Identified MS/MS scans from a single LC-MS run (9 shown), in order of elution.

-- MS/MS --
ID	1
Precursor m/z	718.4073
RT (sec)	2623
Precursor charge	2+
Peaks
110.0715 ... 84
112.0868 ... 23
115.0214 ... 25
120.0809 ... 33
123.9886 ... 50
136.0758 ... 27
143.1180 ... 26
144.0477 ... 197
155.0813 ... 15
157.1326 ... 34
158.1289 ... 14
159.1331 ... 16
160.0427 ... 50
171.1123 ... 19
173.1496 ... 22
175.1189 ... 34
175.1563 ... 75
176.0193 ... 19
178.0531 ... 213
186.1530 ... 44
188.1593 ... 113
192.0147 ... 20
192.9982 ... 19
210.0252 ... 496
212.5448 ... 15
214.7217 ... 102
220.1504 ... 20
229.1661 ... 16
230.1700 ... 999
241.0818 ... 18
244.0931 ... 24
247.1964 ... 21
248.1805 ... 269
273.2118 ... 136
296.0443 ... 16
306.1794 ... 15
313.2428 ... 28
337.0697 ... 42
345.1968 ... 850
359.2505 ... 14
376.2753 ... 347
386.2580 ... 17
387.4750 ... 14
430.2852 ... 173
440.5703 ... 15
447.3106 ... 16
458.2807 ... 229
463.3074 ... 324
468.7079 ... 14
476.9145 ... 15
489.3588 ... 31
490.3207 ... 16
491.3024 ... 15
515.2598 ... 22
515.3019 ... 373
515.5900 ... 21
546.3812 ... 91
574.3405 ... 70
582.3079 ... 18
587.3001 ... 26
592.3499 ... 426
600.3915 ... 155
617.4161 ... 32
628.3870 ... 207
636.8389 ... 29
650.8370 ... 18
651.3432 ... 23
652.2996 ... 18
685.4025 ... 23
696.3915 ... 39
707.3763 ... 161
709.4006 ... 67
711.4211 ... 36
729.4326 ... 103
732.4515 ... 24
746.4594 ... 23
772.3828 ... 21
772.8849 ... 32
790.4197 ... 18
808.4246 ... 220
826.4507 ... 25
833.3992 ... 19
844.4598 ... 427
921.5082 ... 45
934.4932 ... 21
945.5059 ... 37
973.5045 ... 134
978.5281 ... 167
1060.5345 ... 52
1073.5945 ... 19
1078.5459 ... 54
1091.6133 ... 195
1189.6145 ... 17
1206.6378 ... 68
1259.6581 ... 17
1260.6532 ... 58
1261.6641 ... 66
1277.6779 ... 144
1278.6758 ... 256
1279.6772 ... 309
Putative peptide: [+229.1629]-DLGLTDESK[+229.1629]
Certainty: 99%
Lower-ranked matches: none close
Labelled peaks:
143.12  internal-LG-28
171.11  internal-LG
230.17  intact tag
345.20  b1
359.25  y1-17
376.28  y1
430.29  a2
458.28  b2
463.31  y2
515.30  b3
574.34  y3-18
592.35  y3
600.39  a4
628.39  b4
707.38  y4
709.40  parent-18^2
711.42  b5-18
729.43  b5
790.42  y5-18
808.42  y5
826.45  b6-18
844.46  b6
921.51  y6
945.51  a7
973.50  b7
978.53  y7
1060.53  b8
1073.59  y8-18
1091.61  y8

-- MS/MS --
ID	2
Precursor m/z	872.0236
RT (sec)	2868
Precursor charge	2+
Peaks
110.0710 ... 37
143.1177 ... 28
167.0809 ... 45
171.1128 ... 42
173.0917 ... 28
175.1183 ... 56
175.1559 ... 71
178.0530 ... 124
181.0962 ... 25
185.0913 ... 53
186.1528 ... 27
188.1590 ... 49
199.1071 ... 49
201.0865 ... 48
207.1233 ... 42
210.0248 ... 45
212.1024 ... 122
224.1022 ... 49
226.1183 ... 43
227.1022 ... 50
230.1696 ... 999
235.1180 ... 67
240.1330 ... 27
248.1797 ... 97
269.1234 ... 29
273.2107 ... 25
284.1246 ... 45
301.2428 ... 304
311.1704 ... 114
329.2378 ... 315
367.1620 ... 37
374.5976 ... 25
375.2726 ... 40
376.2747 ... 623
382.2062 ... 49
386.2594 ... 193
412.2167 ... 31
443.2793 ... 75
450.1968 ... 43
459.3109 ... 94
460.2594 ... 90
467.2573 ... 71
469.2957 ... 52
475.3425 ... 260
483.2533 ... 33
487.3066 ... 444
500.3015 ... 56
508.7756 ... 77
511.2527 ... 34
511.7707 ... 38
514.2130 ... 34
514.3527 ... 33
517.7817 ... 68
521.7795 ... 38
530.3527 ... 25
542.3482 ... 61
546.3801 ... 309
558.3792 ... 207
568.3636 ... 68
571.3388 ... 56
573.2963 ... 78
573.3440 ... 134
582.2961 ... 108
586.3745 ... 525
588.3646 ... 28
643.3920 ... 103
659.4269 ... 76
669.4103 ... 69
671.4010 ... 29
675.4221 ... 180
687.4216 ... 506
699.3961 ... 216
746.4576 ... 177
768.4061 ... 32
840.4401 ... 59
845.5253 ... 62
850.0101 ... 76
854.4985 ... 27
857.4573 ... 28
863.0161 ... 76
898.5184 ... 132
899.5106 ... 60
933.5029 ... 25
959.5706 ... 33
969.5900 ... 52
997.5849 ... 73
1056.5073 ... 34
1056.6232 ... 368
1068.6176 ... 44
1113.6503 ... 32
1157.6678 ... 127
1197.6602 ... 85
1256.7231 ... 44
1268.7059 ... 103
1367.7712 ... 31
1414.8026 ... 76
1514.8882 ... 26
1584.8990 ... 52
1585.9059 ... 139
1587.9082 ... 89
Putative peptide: [+229.1629]-VGTVTPNVAEAVK[+229.1629]
Certainty: 99%
Lower-ranked matches: none close
Labelled peaks:
143.12  internal-VA-28
171.11  internal-VA
173.09  internal-AE-28
181.10  internal-TP-18
199.11  internal-TP
201.09  internal-AE
212.10  internal-PN
230.17  intact tag
301.24  a1
311.17  internal-PNV
329.24  b1
376.27  y1
382.21  internal-PNVA
386.26  b2
412.22  internal-VTPN
459.31  a3
469.30  b3-18
475.34  y2
487.31  b3
511.25  internal-PNVAE
546.38  y3
558.38  a4
568.36  b4-18
586.37  b4
659.43  a5
669.41  b5-18
675.42  y4
687.42  b5
699.40  y12-17^2
746.46  y5
845.53  y6
863.02  parent-18^2
898.52  b7
959.57  y7
969.59  a8
997.58  b8
1056.62  y8
1068.62  b9
1157.67  y9
1197.66  b10
1268.71  b11
1367.77  b12
1414.80  y12

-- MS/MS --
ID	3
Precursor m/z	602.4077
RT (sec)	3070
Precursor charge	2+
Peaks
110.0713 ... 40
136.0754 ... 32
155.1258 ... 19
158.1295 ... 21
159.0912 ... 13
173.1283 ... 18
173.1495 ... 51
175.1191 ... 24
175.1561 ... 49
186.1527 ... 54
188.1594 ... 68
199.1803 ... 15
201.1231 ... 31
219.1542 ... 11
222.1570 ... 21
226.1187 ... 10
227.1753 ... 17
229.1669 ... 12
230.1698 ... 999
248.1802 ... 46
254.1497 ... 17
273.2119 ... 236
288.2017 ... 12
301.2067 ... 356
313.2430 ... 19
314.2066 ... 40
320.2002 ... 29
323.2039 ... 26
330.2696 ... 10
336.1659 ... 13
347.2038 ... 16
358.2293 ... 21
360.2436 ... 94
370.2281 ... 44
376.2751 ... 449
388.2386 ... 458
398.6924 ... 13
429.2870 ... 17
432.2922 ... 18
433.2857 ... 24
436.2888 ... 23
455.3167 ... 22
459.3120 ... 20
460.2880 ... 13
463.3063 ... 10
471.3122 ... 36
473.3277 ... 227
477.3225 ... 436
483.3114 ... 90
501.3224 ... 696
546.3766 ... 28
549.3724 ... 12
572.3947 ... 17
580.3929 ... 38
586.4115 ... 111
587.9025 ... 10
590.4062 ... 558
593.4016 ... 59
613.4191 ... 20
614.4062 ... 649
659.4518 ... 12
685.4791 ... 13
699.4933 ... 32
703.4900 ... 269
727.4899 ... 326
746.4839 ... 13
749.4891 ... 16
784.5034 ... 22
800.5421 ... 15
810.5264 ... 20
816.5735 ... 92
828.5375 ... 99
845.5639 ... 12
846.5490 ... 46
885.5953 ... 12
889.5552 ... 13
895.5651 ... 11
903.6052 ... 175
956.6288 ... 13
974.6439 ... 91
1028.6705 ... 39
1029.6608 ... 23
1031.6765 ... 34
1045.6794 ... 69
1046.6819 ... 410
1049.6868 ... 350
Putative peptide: [+229.1629]-ASLILTK[+229.1629]
Certainty: 99%
Lower-ranked matches: none close
Labelled peaks:
173.13  internal-SL-28
199.18  internal-LI-28
201.12  internal-SL
227.18  internal-LI
230.17  intact tag
273.21  a1
301.21  b1
314.21  internal-SLI
360.24  a2
370.23  b2-18
376.28  y1
388.24  b2
459.31  y2-18
473.33  a3
477.32  y2
483.31  b3-18
501.32  b3
572.39  y3-18
586.41  a4
590.41  y3
593.40  parent-18^2
614.41  b4
685.48  y4-18
699.49  a5
703.49  y4
727.49  b5
800.54  a6
810.53  b6-18
816.57  y5
828.54  b6
885.60  y6-18
903.61  y6

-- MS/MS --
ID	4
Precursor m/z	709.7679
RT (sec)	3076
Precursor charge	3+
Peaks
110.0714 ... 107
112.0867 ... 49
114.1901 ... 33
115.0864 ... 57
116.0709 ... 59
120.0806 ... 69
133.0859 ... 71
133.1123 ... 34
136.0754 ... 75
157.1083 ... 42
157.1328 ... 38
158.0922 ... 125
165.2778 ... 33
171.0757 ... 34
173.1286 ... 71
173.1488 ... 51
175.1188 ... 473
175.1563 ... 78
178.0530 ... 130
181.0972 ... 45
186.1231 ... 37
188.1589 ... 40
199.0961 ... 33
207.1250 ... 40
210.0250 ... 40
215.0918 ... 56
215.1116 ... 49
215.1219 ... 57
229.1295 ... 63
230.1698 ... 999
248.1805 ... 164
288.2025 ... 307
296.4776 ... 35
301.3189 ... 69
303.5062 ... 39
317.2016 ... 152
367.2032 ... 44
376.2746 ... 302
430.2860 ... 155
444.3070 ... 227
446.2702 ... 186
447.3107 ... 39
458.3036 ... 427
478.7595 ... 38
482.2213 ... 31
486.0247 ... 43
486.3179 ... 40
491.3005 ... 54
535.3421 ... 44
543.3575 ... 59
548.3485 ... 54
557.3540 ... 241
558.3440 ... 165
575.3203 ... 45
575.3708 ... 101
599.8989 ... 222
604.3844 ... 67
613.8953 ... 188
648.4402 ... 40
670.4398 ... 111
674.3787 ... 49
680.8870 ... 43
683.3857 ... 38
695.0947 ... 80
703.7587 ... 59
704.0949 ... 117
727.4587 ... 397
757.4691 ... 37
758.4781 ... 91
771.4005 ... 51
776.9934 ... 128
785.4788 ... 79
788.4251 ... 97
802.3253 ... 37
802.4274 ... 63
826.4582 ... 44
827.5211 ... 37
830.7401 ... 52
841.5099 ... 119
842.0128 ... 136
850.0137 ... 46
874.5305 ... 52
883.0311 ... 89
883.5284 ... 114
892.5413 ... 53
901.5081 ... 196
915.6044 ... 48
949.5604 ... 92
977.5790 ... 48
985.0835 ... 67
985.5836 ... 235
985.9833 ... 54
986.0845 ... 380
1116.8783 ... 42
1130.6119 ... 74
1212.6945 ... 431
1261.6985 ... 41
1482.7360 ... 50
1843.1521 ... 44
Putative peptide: [+229.1629]-SLQK[+229.1629]PTILNVETVAR
Certainty: 99%
Lower-ranked matches: none close
Labelled peaks:
112.09  imm. R-17
157.11  y1-18
158.09  y1-17
175.12  y1
229.13  y2-17
230.17  intact tag
317.20  b1
430.29  b2
446.27  y4
458.30  b4^2
548.35  b6-18^2
557.35  b6^2
558.34  b3
613.90  b7^2
670.44  b8^2
674.38  y6
703.76  parent-18^3
704.09  parent-17^3
727.46  b9^2
771.40  y7-17
776.99  b10^2
785.48  y12^2
788.43  y7
841.51  b11^2
842.01  b11^2 13C
883.03  b12-18^2
883.53  b12-17^2
901.51  y8
915.60  b4
1212.69  y11

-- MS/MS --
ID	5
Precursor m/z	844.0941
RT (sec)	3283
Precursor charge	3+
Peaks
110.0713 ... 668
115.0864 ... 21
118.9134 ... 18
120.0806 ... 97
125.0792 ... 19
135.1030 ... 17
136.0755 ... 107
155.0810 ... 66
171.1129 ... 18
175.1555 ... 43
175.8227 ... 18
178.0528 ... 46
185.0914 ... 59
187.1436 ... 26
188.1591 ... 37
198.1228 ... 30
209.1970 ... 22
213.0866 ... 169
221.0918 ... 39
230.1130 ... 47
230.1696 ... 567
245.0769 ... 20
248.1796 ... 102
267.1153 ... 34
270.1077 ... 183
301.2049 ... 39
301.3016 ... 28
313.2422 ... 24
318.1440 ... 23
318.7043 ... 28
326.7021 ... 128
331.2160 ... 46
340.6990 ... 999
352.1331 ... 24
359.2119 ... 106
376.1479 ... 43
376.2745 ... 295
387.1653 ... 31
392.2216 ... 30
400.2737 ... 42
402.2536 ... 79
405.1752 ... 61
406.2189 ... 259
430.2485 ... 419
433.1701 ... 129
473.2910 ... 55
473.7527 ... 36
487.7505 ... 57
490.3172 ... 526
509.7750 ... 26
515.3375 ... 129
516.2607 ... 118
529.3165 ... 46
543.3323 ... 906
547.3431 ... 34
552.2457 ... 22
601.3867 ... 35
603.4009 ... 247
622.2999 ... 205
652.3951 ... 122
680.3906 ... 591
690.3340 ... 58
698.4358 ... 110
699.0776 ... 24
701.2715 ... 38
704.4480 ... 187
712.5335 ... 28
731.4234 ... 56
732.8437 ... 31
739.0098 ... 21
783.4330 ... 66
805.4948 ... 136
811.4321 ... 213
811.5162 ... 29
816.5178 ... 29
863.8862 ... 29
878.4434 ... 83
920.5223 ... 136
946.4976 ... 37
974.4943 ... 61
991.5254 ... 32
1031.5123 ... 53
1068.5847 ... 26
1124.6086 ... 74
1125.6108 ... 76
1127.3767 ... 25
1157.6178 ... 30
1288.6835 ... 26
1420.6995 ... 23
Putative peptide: [+229.1629]-EAIHMYGPDYGFDTTINK[+229.1629]
Certainty: 99%
Lower-ranked matches: none close
Labelled peaks:
110.07  imm. H
120.08  imm. F
136.08  imm. Y
155.08  internal-GP
185.09  internal-PD-28
213.09  internal-PD
221.09  internal-YG
230.17  intact tag
270.11  internal-GPD
318.14  internal-YGP
331.22  a1
340.70  b4^2
352.13  internal-MYG
359.21  b1
376.15  internal-PDY
376.27  y1
402.25  a2
406.22  b5^2
430.25  b2
433.17  internal-YGPD
473.29  y2-17
487.75  b6^2
490.32  y2
515.34  a3
516.26  b7^2
543.33  b3
603.40  y3
622.30  b9^2
652.40  a4
680.39  b4
704.45  y4
783.43  a5
805.49  y5
811.43  b5
920.52  y6
946.50  a6
974.49  b6
1031.51  b7
1124.61  y8
1125.61  y8 13C

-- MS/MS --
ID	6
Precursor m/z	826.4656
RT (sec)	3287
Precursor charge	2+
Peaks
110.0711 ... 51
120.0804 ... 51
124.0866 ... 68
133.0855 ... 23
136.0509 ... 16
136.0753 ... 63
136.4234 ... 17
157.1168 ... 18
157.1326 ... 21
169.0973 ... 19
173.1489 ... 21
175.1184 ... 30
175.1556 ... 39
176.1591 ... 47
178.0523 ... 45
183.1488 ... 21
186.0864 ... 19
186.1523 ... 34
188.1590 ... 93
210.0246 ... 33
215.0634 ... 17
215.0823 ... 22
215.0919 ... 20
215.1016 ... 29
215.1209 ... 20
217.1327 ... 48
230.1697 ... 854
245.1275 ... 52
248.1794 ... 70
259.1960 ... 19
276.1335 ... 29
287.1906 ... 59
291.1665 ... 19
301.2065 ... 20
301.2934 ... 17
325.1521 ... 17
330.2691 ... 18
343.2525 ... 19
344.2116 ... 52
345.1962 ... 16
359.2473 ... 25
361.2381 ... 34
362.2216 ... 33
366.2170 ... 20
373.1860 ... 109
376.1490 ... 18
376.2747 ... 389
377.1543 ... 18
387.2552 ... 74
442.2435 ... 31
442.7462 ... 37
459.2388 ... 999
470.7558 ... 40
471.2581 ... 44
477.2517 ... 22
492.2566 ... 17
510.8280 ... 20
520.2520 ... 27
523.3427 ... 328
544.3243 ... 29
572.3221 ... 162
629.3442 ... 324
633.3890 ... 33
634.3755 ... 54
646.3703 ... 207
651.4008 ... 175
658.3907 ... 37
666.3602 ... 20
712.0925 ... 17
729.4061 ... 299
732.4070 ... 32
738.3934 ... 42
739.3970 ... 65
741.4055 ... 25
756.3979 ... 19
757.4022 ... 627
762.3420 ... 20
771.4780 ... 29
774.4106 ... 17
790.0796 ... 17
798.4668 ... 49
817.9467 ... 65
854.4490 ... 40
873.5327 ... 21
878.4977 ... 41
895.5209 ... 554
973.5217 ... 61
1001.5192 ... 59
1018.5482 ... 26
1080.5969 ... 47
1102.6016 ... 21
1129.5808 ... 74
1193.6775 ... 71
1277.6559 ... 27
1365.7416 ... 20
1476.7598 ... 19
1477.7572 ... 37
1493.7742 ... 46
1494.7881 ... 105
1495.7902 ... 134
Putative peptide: [+229.1629]-GGDLGQPFQFK[+229.1629]
Certainty: 99%
Lower-ranked matches: none close
Labelled peaks:
120.08  imm. F
186.09  internal-GQ
217.13  internal-PF-28
230.17  intact tag
245.13  internal-PF
259.20  a1
276.13  internal-FQ
287.19  b1
344.21  b2
359.25  y1-17
373.19  internal-QPF
376.27  y1
459.24  b3
520.25  internal-PFQF
523.34  y2
544.32  a4
572.32  b4
629.34  b5
633.39  y3-18
634.38  y3-17
651.40  y3
729.41  a6
739.40  b6-18
757.40  b6
798.47  y4
817.95  parent-17^2
854.45  b7
878.50  y5-17
895.52  y5
973.52  a8
1001.52  b8
1080.60  y7
1129.58  b9
1193.68  y8
1365.74  y10

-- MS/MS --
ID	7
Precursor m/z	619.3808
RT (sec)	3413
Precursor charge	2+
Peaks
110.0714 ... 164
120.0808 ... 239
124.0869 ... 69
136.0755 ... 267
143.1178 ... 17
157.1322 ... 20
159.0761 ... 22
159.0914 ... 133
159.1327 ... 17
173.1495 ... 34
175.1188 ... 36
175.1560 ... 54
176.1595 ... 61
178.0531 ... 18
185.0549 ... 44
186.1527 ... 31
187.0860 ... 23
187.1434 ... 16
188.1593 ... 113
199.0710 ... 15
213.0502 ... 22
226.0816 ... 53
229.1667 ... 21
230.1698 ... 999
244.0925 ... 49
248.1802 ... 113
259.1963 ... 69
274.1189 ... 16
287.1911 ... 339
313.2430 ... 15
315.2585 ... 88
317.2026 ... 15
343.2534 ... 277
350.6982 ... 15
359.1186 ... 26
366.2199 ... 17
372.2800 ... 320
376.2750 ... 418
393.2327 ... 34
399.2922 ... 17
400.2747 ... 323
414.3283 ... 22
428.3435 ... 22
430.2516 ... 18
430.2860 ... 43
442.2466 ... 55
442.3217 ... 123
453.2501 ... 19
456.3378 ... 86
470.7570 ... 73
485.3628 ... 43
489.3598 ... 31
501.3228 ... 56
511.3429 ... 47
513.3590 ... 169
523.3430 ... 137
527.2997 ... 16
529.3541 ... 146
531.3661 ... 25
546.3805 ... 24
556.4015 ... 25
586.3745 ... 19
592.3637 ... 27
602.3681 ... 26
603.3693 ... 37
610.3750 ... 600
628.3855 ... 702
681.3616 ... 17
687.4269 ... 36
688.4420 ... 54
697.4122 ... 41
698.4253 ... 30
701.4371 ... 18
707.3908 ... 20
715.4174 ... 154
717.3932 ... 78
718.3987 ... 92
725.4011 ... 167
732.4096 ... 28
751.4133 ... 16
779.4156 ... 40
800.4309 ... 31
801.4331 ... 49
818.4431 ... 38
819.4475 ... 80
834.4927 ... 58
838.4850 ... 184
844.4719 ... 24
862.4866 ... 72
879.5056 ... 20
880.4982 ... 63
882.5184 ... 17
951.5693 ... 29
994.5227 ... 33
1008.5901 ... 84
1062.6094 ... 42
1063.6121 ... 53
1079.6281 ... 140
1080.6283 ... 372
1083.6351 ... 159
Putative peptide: [+229.1629]-GILDSFK[+229.1629]
Certainty: 99%
Lower-ranked matches: none close
Labelled peaks:
120.08  imm. F
230.17  intact tag
259.20  a1
287.19  b1
372.28  a2
376.28  y1
400.27  b2
485.36  a3
513.36  b3
523.34  y2
592.36  y3-18
610.38  y3
628.39  b4
687.43  a5
697.41  b5-18
707.39  y4-18
715.42  b5
725.40  y4
834.49  a6
838.49  y5
844.47  b6-18
862.49  b6
951.57  y6

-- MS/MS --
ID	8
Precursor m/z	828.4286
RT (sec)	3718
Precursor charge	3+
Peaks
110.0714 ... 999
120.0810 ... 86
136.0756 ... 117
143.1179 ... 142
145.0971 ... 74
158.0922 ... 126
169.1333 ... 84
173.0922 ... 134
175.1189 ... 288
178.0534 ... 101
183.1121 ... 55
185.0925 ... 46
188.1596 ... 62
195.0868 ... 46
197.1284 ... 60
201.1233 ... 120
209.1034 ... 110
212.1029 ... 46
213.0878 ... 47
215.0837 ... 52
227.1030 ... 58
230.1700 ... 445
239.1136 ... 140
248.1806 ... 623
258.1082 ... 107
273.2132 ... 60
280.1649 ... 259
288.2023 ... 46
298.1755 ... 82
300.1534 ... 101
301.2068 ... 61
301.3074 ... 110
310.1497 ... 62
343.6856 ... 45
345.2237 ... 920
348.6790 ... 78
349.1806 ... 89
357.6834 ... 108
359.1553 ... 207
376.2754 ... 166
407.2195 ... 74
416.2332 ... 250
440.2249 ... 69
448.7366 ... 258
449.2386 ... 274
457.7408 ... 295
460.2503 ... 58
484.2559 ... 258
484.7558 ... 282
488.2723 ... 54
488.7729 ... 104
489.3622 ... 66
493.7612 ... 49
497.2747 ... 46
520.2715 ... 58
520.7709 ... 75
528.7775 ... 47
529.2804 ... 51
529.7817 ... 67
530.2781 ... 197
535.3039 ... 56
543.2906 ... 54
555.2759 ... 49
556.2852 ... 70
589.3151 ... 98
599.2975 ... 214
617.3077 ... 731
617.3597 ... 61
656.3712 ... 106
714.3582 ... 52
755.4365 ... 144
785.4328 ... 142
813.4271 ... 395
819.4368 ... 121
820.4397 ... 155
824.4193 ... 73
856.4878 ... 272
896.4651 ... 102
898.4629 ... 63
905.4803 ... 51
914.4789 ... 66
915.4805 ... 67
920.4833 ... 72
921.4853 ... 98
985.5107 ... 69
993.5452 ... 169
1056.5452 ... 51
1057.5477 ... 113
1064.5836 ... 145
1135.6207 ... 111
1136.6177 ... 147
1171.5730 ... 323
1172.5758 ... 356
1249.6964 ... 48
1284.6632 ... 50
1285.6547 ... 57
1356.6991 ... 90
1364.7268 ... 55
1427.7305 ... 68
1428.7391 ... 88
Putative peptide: [+229.1629]-ADNSPVTAADIAAHTVIM[+15.9949]DGLR
Certainty: 99%
Lower-ranked matches: none close
Labelled peaks:
110.07  imm. H
158.09  y1-17
175.12  y1
230.17  intact tag
258.11  internal-AAD
273.21  a1
280.16  internal-PVT-18
288.20  y2
298.18  internal-PVT
300.15  internal-ADI
301.21  b1
310.15  internal-AHT
345.22  y3
359.16  internal-TAAD
416.23  b2
460.25  y4
497.27  y9-64^2
520.27  y9-18^2
520.77  y9-18^2 13C
529.28  y9^2
529.78  y9^2 13C
530.28  b3
543.29  y5-64
555.28  internal-PVTAAD
556.29  y10-17^2
589.32  a4
599.30  b4-18
617.31  b4
656.37  y6-64
714.36  b5
755.44  y7-64
785.43  a6
813.43  b6
819.44  y7
824.42  b15-17^2
856.49  y8-64
896.47  b7-18
914.48  b7
915.48  b7 13C
920.48  y8
985.51  b8
993.55  y9-64
1056.55  b9
1057.55  y9
1064.58  y10-64
1135.62  y11-64
1136.62  y11-64 13C
1171.57  b10
1172.58  b10 13C
1284.66  b11
1427.73  y13
1428.74  y13 13C

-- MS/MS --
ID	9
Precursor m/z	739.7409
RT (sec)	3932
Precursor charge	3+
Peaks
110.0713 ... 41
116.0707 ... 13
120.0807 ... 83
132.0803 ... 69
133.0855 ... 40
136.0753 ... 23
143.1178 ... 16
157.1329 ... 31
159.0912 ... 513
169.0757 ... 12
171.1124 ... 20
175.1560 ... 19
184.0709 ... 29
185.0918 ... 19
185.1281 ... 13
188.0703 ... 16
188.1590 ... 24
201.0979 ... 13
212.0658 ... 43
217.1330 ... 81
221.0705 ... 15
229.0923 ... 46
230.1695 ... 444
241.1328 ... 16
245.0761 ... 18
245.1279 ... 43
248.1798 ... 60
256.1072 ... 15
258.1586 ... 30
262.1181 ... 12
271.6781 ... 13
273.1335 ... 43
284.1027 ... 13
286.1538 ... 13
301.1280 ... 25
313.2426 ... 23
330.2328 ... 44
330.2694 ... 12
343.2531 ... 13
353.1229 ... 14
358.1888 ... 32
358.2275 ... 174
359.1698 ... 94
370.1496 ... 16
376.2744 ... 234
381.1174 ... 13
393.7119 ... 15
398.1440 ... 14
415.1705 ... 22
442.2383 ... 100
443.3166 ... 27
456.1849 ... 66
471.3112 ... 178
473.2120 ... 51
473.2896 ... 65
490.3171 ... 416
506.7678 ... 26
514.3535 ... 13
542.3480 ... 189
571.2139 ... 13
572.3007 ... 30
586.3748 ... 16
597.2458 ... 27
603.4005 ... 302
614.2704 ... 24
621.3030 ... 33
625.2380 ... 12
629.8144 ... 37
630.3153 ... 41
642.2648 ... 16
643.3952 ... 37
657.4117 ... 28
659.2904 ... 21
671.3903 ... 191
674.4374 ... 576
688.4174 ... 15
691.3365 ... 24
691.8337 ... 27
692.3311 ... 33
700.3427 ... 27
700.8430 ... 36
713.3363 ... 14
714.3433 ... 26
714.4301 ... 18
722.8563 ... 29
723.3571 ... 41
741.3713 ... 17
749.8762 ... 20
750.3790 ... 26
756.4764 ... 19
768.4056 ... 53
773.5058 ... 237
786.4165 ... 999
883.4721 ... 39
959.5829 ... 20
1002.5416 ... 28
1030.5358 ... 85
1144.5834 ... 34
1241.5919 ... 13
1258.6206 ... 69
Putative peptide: [+229.1629]-QLAEDPFNNWVALNK[+229.1629]
Certainty: 99%
Lower-ranked matches: none close
Labelled peaks:
120.08  imm. F
143.12  internal-VA-28
157.13  internal-LA-28
159.09  imm. W
171.11  internal-VA
185.13  internal-LA
201.10  internal-NN-28
217.13  internal-PF-28
229.09  internal-NN
230.17  intact tag
245.08  internal-ED
245.13  internal-PF
258.16  internal-WV-28
262.12  internal-FN
273.13  internal-NW-28
286.15  internal-WV
301.13  internal-NW
330.23  a1
358.23  b1
359.17  internal-PFN
376.27  y1
415.17  internal-NNW
443.32  a2
471.31  b2
473.21  internal-PFNN
473.29  y2-17
490.32  y2
514.35  a3
542.35  b3
586.37  y3-17
603.40  y3
643.40  a4
657.41  y4-17
659.29  internal-PFNNW
671.39  b4
674.44  y4
756.48  y5-17
768.41  b5-18
773.51  y5
786.42  b5
883.47  b6
959.58  y6
1002.54  a7
1030.54  b7
1144.58  b8
1241.59  b9-17
1258.62  b9

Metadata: The proteins were cleaved with trypsin.